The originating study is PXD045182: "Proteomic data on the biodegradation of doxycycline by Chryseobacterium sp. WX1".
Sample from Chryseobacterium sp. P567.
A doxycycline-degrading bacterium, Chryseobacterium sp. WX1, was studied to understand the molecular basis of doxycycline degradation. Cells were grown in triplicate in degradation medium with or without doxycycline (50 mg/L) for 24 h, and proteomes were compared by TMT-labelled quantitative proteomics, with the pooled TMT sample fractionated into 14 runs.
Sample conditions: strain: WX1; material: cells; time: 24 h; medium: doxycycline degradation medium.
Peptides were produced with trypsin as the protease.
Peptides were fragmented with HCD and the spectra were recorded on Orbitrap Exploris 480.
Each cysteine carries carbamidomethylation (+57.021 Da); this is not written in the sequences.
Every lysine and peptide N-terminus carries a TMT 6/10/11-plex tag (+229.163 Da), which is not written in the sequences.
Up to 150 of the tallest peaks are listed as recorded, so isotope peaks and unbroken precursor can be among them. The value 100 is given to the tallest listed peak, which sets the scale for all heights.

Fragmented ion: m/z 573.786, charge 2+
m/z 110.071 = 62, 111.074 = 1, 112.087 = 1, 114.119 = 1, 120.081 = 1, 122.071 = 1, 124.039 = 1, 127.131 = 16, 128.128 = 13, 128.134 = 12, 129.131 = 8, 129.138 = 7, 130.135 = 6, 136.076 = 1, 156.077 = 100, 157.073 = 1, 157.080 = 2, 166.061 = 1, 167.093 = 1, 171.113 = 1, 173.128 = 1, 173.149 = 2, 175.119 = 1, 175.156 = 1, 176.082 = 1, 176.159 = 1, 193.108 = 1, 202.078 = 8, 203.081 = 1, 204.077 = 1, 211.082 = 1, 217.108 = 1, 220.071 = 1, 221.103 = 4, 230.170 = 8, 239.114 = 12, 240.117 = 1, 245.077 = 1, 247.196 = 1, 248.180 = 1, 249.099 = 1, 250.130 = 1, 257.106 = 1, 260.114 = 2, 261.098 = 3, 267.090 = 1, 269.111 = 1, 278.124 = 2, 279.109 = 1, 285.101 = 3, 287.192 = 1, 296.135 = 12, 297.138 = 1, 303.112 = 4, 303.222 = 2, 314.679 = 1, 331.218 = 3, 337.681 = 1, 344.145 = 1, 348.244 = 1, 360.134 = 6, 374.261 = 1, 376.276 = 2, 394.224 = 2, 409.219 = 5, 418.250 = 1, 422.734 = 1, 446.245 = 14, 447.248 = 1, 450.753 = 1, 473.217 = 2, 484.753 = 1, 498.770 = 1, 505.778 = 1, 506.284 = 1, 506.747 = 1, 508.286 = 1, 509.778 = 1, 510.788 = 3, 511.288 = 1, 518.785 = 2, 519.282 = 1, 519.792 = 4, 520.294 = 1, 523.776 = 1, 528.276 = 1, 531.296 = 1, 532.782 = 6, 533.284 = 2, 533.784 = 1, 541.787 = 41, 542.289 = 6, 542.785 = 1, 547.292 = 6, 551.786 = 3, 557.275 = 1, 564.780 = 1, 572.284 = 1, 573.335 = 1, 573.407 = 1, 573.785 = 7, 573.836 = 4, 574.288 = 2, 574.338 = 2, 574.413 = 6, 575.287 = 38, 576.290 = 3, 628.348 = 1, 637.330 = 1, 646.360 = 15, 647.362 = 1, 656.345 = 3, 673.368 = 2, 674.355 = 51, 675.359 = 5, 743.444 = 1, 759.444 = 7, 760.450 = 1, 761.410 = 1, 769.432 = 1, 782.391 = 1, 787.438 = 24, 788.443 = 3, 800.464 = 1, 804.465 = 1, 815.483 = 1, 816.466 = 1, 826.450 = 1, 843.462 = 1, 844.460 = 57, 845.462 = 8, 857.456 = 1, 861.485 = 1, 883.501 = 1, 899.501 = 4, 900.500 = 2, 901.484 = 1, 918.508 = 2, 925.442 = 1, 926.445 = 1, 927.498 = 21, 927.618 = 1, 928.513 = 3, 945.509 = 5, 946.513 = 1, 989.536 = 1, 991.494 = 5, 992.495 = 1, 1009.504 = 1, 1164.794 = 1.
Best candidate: TDEVLGM[+15.9949]H (prob. 99%)
Monoisotopic mass: 1145.5590 Da
Backbone bonds with an ion: 6 of 7
Observed mass: 1145.557 Da
Cleavage: one end was not made by the enzyme
Annotated peaks:
ion	m/z
y1	156.08
y2	303.11
y3	360.13
y4	473.22
b1	331.22
b2	446.25
b4	674.36
b5	787.44
b6	844.46
b7	991.49
y2-CH4SO	239.11
y2-H2O	285.10
y3-CH4SO	296.14
y4-CH4SO	409.22
y5-CH4SO	508.29
y6-CH4SO	637.33
b3-H2O	557.28
b4-H2O	656.35
b5-H2O	769.43
b6-H2O	826.45
b7-CH4SO	927.50
a1	303.22
a2	418.25
a3	547.29
a4	646.36
a5	759.44
a6	816.47
precursor-CH4SO++	541.79
precursor-H2O++	564.78
precursor++	573.79
int(LG)	171.11
int(DE)	245.08
int(DEV)	344.15
imm(H)	110.07
whole tag	230.17
reporter	127.13
reporter	128.13
reporter	128.13
reporter	129.13
reporter	129.14
reporter	130.14
imm(H) isotope	111.07
y1 isotope	157.08
y2-CH4SO isotope	240.12
y3-CH4SO isotope	297.14
b2 isotope	447.25
precursor-CH4SO++ isotope	542.29
precursor++ isotope	574.29
a4 isotope	647.36
b4 isotope	675.36
a5 isotope	760.45
b5 isotope	788.44
b6 isotope	845.46
b7 isotope	992.50